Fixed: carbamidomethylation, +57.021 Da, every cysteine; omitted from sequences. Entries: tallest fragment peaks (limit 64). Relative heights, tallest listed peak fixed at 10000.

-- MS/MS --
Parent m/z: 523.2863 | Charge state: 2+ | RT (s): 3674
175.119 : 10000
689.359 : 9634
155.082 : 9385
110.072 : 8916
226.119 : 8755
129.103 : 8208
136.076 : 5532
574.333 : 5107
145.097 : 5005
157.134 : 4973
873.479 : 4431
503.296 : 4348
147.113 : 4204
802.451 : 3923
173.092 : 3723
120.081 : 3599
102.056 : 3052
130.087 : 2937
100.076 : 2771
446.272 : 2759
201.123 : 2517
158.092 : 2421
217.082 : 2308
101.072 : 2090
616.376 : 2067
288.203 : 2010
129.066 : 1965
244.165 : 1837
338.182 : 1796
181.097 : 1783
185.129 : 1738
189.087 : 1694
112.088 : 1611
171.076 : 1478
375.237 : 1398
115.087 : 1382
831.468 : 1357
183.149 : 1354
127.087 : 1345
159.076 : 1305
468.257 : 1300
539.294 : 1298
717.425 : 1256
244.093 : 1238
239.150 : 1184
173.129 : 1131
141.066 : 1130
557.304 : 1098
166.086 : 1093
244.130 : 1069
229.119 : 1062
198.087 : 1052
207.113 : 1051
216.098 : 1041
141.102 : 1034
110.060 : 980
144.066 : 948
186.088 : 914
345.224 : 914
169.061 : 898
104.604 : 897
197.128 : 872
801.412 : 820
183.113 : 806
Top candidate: ATAIDQATVR (confidence 99%)
PTMs: none
Chemical formula: C43H76N14O16
Calculated mass: 1044.5564 Da
Error: +1.6 ppm
Explained intensity: 42%
Bonds covered: 7 of 9
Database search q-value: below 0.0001
Protein: Winged helix DNA-binding domain protein (L490_1547, A0ABR4R9G9)
Protein's organism: Bordetella bronchiseptica
Measured neutral mass: 1044.558 Da
Residues whose order the peaks leave open: A1-T2, T8-V9
Annotated peaks: {"175.12": "y1", "375.24": "y3", "446.27": "y4", "574.33": "y5", "689.36": "y6", "802.45": "y7", "873.48": "y8", "173.09": "b2", "244.13": "b3", "158.09": "y1-NH3", "557.30": "y5-NH3", "155.08": "b2-H2O", "226.12": "b3-H2O", "145.10": "a2", "101.07": "Imm-Q", "112.09": "Imm-R-NH3"}

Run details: Organism(s): Bordetella bronchiseptica. The sample: material: cells; medium: Stainer-Scholte medium. Protease for the digest: trypsin. Note that the instrument was Q Exactive.